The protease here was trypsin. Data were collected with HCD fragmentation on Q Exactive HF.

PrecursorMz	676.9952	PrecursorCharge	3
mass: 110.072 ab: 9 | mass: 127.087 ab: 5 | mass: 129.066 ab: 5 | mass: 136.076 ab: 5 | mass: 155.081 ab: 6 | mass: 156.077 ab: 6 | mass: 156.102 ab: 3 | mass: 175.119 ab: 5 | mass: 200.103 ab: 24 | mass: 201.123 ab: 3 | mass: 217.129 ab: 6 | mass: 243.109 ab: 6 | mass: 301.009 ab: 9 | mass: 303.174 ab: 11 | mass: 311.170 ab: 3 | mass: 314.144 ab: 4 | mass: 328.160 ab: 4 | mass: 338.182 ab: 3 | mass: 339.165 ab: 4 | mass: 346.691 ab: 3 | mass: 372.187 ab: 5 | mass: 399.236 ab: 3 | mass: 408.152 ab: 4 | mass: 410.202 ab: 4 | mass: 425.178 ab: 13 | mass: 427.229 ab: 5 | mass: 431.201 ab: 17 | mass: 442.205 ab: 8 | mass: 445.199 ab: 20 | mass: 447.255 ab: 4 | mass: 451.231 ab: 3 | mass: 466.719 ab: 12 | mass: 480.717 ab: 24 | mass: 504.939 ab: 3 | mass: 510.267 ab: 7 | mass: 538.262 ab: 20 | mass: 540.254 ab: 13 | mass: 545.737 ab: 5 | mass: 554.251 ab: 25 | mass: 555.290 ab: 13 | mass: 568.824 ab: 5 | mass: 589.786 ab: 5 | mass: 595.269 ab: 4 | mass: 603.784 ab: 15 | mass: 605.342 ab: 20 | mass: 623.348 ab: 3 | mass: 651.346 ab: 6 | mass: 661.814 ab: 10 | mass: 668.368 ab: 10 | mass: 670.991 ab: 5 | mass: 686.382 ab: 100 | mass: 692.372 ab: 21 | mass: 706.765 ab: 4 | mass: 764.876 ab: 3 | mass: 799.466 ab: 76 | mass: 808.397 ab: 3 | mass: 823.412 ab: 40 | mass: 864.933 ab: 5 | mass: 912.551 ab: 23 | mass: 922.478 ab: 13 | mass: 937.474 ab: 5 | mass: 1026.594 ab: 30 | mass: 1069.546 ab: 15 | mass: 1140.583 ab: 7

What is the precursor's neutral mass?
From (m/z − 1.00728) × 3 we get 2027.964 Da.

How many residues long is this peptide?
17 residues long.

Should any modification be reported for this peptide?
Yes, it carries lactylation on K4.

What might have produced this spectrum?
DGQK[+72.0211]HNHAFVMSPVAYR
Estimated confidence: probable, 90%

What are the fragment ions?
y_7 (823.412) | b_9²⁺ (554.251) | b_8²⁺ (480.717) | y_6 (692.372) | y_5 (605.342) | b_7²⁺ (445.199) | y_9 (1069.546) | b_10²⁺ (603.784) | y_8 (922.478) | y_5²⁺ (303.174) | H immonium (110.072) | y_10 (1140.583) | b_9-NH3²⁺ (545.737) | y_1 (175.119) | y_14²⁺ (864.933) | precursor-H2O³⁺ (670.991) | Y immonium (136.076) | b_10-NH3²⁺ (595.269) | y_13²⁺ (764.876) | y_6²⁺ (346.691) | y_2 (338.182)

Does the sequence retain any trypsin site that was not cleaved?
Count: 0.

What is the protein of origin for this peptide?
Uricase (LOC113216932, A0A9C6X6A6, Frankliniella occidentalis), residues 158 to 174.